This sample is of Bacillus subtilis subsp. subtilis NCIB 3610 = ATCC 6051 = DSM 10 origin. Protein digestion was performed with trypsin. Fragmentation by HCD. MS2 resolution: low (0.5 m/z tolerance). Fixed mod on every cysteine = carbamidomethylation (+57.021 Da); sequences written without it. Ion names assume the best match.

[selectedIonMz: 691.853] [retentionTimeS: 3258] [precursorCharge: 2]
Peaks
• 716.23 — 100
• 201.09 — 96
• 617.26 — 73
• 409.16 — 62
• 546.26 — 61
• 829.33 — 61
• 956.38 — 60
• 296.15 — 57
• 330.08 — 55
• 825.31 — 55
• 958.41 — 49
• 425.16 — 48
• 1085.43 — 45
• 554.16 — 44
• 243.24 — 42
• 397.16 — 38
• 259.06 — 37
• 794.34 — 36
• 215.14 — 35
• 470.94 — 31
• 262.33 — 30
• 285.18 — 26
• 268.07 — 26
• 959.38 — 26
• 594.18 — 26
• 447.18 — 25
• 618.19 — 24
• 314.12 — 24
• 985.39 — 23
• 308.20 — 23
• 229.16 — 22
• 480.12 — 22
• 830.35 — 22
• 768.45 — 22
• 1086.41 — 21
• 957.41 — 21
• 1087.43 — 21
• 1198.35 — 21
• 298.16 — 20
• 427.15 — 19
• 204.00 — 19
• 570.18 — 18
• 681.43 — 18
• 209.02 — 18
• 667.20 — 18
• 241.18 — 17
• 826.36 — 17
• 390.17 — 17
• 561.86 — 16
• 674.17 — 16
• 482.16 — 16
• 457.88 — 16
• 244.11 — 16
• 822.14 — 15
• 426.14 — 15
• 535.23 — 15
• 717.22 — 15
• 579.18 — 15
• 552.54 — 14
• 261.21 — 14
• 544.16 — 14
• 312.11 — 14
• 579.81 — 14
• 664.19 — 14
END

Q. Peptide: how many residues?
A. 12 residues.

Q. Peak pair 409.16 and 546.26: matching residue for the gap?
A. Here the gap is 137.10, a match for histidine (H) with its residue mass of 137.06.

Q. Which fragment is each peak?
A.
- 268.07: a3
- 296.15: b3
- 397.16: a4
- 409.16: y3
- 425.16: b4
- 426.14: b4 iso1
- 544.16: y9^2
- 546.26: y4
- 554.16: b5
- 579.81: y10^2
- 617.26: y5
- 618.19: y5 iso1
- 667.20: b6
- 716.23: y6
- 717.22: y6 iso1
- 829.33: y7
- 830.35: y7 iso1
- 958.41: y8
- 959.38: y8 iso1

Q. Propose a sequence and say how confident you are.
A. (-17.03)-QIAEEIVAHFDK 99%

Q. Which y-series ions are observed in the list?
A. y3, y4, y5, y6, y7, y8, y9 and y10.

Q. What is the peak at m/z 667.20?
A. m/z 667.20 is due to b6, that is, the first 6 residues (QIAEEI), charge 1+.

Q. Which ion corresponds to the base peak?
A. The ion observed at m/z 716.23 is y6. It represents the last 6 residues (VAHFDK), charge 1+.

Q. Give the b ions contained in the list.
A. b3, b4, b5 and b6.